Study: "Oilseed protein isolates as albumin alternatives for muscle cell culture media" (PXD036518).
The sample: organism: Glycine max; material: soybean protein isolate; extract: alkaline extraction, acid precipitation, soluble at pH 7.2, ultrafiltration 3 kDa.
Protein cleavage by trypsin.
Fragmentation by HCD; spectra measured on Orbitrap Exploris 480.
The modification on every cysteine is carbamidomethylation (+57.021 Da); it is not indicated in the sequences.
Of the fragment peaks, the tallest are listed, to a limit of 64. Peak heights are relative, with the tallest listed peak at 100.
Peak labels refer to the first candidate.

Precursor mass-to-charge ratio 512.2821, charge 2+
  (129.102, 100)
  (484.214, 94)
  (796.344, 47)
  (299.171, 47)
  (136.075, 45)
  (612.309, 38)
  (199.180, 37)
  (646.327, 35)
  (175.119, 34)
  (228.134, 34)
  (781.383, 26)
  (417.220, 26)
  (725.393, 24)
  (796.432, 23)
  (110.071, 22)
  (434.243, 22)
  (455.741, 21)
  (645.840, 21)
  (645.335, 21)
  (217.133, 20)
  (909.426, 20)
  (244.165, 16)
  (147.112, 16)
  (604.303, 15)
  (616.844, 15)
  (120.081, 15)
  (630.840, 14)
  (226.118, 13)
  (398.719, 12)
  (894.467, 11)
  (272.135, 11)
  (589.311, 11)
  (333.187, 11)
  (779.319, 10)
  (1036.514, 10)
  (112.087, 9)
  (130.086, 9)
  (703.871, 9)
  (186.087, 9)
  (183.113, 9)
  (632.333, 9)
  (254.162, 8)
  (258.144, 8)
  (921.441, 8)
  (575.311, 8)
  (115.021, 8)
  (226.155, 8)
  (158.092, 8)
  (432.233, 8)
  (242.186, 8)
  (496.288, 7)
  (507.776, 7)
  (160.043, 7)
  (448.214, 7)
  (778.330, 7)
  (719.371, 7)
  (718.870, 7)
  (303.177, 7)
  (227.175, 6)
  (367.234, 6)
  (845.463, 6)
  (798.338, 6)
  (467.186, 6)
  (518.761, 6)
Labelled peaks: 175.119 y1 +R; 272.135 y2 +N[-17.0265]; 484.214 y4 +PD; 612.309 y5 +K; 725.393 y6 +L; 796.432 y7 +A; 398.719 y7(2+); 455.741 y8(2+) +N; 228.134 b2 +LN; 299.171 b3 +A; 158.092 y1-NH3; 467.186 y4-NH3; 112.087 immonium R-NH3
Top hit: LNALKPDN[-17.0265]R (confidence 0.70)
Measured neutral mass: 1022.550 Da